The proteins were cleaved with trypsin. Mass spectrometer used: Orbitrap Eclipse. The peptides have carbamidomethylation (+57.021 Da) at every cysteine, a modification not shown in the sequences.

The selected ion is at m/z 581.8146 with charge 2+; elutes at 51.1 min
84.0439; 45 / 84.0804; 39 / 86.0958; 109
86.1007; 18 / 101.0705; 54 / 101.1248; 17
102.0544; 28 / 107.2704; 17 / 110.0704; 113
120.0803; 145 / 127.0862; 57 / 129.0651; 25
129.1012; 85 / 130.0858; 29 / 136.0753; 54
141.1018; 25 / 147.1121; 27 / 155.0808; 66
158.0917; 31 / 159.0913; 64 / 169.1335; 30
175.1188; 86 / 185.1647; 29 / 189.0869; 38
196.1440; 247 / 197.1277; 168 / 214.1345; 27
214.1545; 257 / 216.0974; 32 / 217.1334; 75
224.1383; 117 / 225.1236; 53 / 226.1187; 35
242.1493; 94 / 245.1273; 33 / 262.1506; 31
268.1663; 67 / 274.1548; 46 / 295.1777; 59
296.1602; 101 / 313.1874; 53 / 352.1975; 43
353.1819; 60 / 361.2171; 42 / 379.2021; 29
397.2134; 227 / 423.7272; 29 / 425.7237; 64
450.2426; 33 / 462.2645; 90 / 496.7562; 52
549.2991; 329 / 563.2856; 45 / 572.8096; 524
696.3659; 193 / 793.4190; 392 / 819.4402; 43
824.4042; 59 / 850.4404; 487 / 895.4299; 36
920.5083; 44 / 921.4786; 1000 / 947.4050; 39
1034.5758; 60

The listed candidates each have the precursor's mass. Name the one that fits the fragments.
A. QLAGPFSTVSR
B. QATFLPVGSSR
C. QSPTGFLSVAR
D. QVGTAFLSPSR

QLAGPFSTVSR, labeled A. The matched b and y ions number 13 for A, 3 for B, 3 for C and 3 for D.

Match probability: 0.99
Marked peaks: immonium Q-NH3 84.0439, immonium L/I 86.0958, a1 101.0705, immonium F 120.0803, int. GP-CO 127.0862, int. AG 129.0651, int. GP 155.0808, y1-NH3 158.0917, y1 175.1188, int. ST 189.0869, a2 214.1545, b2-H2O 224.1383, b2-NH3 225.1236, int. AGP 226.1187, b2 242.1493, y2-NH3 245.1273, y2 262.1506, b3-H2O 295.1777, b3-NH3 296.1602, b3 313.1874, b4-H2O 352.1975, b4-NH3 353.1819, y3 361.2171, y7++ 397.2134, y8++ 425.7237, y4 462.2645, y5 549.2991, p-H2O++ 572.8096, y6 696.3659, y7 793.4190, y8 850.4404, y9 921.4786